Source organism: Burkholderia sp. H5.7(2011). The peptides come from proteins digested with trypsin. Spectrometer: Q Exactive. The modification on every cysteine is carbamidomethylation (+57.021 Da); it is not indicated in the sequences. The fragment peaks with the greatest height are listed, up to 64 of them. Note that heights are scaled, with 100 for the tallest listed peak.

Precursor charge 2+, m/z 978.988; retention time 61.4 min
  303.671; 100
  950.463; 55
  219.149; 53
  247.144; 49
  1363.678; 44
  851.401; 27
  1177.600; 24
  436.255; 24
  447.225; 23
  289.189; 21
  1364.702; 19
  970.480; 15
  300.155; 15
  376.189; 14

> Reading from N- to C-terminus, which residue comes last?
K = lysine.

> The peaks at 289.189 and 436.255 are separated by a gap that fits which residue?
The gap comes to 147.066. The residue that fits is phenylalanine (F), residue mass 147.068.

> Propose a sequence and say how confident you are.
FVEAFWNIVNWDFAAK - very high

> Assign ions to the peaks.
y8: 950.46
a2: 219.15
b2: 247.14
y11: 1363.68
y7: 851.40
y10: 1177.60
y4: 436.26
b4: 447.23
y3: 289.19
p-NH3^2: 970.48
int. VEA: 300.16
b3: 376.19

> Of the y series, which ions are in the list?
y3, y4, y7, y8, y10 and y11.